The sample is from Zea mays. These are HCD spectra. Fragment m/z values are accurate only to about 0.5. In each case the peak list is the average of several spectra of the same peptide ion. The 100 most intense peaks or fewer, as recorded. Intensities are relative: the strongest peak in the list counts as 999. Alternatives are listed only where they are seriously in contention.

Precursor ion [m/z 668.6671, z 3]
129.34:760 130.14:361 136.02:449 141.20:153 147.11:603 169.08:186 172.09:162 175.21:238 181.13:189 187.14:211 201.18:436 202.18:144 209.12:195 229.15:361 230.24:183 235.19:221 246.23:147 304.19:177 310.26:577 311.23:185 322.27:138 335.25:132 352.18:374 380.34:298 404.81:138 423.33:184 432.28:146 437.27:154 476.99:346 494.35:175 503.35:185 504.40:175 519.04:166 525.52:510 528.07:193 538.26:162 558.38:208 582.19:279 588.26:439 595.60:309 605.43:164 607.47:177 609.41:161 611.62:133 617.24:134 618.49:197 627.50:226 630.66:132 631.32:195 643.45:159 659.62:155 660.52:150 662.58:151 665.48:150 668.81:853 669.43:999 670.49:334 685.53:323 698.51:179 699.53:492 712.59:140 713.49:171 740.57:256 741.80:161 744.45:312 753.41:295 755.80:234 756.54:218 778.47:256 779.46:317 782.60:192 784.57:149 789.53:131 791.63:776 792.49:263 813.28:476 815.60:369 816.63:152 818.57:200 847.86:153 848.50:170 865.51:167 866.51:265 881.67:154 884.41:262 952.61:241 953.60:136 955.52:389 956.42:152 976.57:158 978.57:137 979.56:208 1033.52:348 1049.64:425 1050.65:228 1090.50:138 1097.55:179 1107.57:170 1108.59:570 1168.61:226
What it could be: {"GNAHGTASGMAPHAHLAIYK": "99%"}
Chemical formula: C87H134N28O25S
Cleavages seen: 17 of 19
Matched peaks:
136.02 Y immonium
147.11 y1
172.09 b2
310.26 y2
380.34 b4
423.33 y3
437.27 b5
476.99 y8²⁺
494.35 y4
525.52 y9²⁺
538.26 b6
588.26 y17³⁺
595.60 b13²⁺
607.47 y5
609.41 b7
698.51 y13²⁺
699.53 b15²⁺
744.45 y6
753.41 b9
755.80 b16²⁺
782.60 b17-H2O²⁺
784.57 y15²⁺
791.63 b17²⁺
813.28 y16²⁺
815.60 y7
816.63 y7 M+1
881.67 y17²⁺
884.41 b10
952.61 y8
953.60 y8 M+1
955.52 b11
956.42 b11 M+1
1049.64 y9
1050.65 y9 M+1